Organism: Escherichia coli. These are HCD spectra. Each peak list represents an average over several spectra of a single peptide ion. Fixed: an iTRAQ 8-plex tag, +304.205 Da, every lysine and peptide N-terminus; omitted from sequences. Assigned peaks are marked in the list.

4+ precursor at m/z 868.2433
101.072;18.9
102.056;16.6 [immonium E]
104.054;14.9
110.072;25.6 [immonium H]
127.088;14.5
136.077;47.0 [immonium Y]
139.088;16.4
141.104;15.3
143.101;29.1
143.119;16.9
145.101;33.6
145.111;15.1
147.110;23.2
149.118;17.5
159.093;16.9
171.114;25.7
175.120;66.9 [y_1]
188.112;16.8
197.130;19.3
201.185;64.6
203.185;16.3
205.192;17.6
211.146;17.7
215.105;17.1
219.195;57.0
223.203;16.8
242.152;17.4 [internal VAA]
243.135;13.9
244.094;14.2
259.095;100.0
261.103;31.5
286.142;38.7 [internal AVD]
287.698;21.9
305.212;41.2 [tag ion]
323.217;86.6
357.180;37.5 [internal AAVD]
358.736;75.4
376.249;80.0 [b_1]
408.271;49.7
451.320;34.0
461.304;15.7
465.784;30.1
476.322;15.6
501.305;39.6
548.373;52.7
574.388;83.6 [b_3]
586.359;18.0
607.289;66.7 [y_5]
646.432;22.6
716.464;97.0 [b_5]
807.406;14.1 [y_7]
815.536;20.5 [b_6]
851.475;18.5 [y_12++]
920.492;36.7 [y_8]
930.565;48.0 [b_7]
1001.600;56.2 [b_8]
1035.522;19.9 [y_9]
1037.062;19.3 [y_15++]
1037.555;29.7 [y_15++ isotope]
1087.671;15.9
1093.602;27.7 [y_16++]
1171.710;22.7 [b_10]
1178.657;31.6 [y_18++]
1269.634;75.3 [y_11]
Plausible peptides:
#1 AVVAAVDALGLLEEIKPHDLTVPYGDR (confidence 99%)
Modified residues: only the fixed ones
Elemental formula: C143[13C]14H257N39[15N]2O46
Theoretical neutral mass: 3468.9442 Da
Matched intensity: 48%
From protein: Valine--tRNA ligase (valS, P07118)
Protein positions: 343-369
Species: Escherichia coli